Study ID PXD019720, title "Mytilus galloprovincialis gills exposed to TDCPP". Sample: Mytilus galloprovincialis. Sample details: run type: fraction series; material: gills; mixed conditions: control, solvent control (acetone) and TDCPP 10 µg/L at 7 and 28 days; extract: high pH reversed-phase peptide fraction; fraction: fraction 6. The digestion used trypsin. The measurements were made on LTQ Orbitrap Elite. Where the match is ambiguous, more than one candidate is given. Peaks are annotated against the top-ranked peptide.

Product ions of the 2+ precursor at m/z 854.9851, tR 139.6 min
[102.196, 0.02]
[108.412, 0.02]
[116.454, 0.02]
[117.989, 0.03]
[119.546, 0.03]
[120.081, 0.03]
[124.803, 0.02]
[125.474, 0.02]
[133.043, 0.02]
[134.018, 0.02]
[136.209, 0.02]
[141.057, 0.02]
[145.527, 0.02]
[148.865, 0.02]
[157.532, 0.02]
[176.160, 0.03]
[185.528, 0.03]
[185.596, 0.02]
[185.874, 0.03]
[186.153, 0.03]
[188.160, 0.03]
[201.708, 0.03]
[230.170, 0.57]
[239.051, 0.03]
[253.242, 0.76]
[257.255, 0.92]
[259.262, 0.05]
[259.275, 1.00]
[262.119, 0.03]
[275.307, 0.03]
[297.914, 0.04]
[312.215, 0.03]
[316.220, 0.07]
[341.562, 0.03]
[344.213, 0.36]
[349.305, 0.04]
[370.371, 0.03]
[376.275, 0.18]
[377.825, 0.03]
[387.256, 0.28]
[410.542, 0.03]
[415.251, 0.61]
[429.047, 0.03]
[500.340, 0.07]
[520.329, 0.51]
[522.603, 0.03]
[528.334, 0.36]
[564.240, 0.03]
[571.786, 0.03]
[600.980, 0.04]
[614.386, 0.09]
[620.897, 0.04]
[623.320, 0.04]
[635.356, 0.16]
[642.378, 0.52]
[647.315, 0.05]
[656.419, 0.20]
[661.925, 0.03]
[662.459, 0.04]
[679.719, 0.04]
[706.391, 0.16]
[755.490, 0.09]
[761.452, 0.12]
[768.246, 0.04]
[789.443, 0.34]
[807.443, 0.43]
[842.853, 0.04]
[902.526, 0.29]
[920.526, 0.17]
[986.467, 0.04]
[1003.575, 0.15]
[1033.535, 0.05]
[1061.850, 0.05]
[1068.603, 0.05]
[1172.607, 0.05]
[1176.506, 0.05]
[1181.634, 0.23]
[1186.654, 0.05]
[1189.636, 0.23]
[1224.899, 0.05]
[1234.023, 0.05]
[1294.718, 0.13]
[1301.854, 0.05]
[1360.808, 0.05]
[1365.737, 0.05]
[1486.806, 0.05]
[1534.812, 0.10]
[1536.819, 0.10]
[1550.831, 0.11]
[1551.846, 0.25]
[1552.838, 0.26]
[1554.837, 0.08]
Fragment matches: 376.275 y(1) +K(tmt) | 520.329 y(3) +GS | 635.356 y(4) +D | 706.391 y(5) +A | 807.443 y(6) +T | 920.526 y(7) +L | 1181.634 y(9) +NF | 1294.718 y(10) +I | 344.213 b(1) +(tmt)-N | 415.251 b(2) +A | 528.334 b(3) +I | 642.378 b(4) +N | 789.443 b(5) +F | 902.526 b(6) +L | 1003.575 b(7) +T | 1189.636 b(9) +AD | 1172.607 b(9)-NH3 | 316.220 a(1) | 387.256 a(2) | 500.340 a(3) | 614.386 a(4) | 761.452 a(5) | 262.119 internal-NF | 120.081 imm. F | 230.170 whole tag
Peptide: (tmt)-NAINFLTADGSK(tmt)
Confidence: 99%
Modifications: a TMT 6/10/11-plex tag on the N-terminus and a TMT 6/10/11-plex tag on K12; Chemical formula: C70[13C]8H127N17[15N]2O23; Calculated monoisotopic mass: 1707.9561 Da; Precursor error: -0.3 ppm; Matched intensity: 51%; Backbone bonds with an ion: 10 of 11; Neutral mass: 1707.956 Da